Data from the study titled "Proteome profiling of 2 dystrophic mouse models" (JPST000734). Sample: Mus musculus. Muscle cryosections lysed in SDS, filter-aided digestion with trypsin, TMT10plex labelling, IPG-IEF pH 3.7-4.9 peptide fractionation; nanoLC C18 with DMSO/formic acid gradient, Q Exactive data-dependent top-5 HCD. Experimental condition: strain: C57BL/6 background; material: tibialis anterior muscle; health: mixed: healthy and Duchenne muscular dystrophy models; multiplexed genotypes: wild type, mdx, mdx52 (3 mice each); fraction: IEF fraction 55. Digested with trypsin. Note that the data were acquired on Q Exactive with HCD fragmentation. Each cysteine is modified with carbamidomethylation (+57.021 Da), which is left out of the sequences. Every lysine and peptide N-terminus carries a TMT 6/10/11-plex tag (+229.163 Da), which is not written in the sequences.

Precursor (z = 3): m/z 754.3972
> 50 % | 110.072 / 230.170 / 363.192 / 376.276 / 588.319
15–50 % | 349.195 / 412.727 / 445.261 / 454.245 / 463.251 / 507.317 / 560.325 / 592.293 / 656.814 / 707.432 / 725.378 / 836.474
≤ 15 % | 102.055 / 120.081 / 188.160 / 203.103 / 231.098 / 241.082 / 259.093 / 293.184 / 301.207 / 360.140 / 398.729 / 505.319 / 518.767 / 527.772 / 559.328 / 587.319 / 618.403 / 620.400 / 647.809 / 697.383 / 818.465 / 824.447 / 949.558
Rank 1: ASGE[Methyl]HVTEEEIESLMK (prob. 90%)
Error: +1.6 ppm
Backbone bonds with an ion: 14 of 15
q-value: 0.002
Protein match: Troponin C, skeletal muscle (Tnnc2, P20801)
Organism: Mus musculus
Matched peaks:
- 102.055: immonium E
- 110.072: immonium H
- 203.103: internal TE-CO
- 230.170: cleaved tag
- 231.098: internal TE
- 241.082: internal EE-H2O
- 259.093: internal EE
- 301.207: b1
- 360.140: internal TEE
- 363.192: b5^2+
- 376.276: y1
- 412.727: b6^2+
- 445.261: b3
- 454.245: b7-H2O^2+
- 463.251: b7^2+
- 507.317: y2
- 518.767: b8-H2O^2+
- 527.772: b8^2+
- 560.325: a4
- 588.319: b4
- 592.293: b9^2+
- 620.400: y3
- 647.809: b10-H2O^2+
- 656.814: b10^2+
- 697.383: a5
- 707.432: y4
- 725.378: b5
- 818.465: y5-H2O
- 824.447: b6
- 836.474: y5
- 949.558: y6